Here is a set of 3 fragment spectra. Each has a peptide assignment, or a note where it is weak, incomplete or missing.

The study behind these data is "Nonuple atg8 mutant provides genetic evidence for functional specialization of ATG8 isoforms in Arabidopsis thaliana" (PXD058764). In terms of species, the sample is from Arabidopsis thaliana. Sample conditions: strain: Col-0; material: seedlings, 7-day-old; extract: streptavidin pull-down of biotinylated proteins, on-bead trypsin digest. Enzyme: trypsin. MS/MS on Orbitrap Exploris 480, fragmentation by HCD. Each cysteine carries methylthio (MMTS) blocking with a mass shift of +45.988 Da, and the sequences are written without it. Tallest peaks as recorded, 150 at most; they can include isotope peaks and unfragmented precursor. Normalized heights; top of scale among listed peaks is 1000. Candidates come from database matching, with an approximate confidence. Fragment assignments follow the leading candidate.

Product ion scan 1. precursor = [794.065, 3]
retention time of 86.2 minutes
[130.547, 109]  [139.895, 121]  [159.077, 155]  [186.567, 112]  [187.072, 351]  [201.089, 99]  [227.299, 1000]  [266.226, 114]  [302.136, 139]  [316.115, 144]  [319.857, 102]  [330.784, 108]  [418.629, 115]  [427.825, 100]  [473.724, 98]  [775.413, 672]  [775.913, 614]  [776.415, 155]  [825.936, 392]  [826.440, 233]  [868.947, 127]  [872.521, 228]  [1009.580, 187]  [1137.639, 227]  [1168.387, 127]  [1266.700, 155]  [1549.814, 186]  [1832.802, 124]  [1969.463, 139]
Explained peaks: 872.521 y8 | 1009.580 y9 +H | 1137.639 y10 +Q | 1549.814 y13 +PWE | 775.413 y13++ | 825.936 y14++ +T | 187.072 b2 +GE | 316.115 b3 +E | 159.077 a2 | 201.089 int(EA) | 302.136 int(AET) | 775.913 y13++ iso1 | 776.415 y13++ iso2 | 826.440 y14++ iso1
Peptide call: GEEAETLTPWEQHSSIISIPR (0.90)
Modifications: none
Backbone bonds with an ion: 7 of 20
Residues the ladder does not order: G1-E2, A4-L7, P9-E11, S14-R21

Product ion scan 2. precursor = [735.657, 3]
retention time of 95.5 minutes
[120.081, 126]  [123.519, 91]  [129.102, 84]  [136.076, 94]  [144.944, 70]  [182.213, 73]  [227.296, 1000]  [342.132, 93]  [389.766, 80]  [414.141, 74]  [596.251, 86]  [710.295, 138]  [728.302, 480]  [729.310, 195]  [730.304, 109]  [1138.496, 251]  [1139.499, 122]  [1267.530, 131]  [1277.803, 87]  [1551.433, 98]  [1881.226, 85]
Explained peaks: 1138.496 y9 | 1267.530 y10 +E | 414.141 b3 +M(+15.99)HE | 728.302 b6 +LSN | 129.102 y1-H2O | 596.251 b5-H2O | 710.295 b6-H2O | 342.132 int(EPD) | 120.081 immonium F | 729.310 b6 iso1 | 1139.499 y9 iso1
Peptide call: M(+15.99)HELSNPLEPDEFADMWK (0.60)

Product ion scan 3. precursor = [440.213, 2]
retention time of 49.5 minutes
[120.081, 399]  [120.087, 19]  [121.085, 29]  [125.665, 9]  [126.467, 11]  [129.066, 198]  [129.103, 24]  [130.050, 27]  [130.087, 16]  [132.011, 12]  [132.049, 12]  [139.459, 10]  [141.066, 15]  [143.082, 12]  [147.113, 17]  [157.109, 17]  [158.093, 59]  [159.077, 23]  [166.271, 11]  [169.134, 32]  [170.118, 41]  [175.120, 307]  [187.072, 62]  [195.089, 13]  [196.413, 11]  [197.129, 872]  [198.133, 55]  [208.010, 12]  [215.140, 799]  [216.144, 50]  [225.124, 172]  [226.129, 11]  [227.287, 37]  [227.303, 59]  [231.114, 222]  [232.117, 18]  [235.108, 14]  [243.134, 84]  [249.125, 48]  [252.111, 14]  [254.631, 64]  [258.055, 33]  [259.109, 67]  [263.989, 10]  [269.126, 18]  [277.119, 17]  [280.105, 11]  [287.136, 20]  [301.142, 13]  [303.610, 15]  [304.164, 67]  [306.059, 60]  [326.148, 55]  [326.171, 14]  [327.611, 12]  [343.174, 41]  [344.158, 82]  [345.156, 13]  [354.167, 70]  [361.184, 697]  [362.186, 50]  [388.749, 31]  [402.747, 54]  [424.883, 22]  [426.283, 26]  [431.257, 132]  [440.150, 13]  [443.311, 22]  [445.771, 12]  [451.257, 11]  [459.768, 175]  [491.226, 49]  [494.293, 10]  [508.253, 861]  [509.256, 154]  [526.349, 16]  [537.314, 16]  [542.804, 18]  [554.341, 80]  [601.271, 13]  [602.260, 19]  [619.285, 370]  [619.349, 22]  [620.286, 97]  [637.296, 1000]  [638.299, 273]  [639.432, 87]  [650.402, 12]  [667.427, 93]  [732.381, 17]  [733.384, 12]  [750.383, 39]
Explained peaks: 175.120 y1 +R | 304.164 y2 +E | 361.184 y3 +G | 508.253 y4 +F | 254.631 y4++ | 637.296 y5 +E | 750.383 y6 +I | 243.134 b2 +EI | 157.109 y1-H2O | 158.093 y1-NH3 | 287.136 y2-NH3 | 343.174 y3-H2O | 344.158 y3-NH3 | 491.226 y4-NH3 | 619.285 y5-H2O | 225.124 b2-H2O | 354.167 b3-H2O | 215.140 a2 | 159.077 int(GE-CO) | 187.072 int(GE) | 249.125 int(EF-CO) | 259.109 int(EF-H2O) | 277.119 int(EF) | 120.081 immonium F | 121.085 immonium F iso1 | 216.144 a2 iso1 | 226.129 b2-H2O iso1 | 362.186 y3 iso1 | 509.256 y4 iso1 | 620.286 y5-H2O iso1 | 638.299 y5 iso1
Peptide call: EIEFGER (0.99)
Modifications: none
Backbone bonds with an ion: 6 of 6
Residues the ladder does not order: none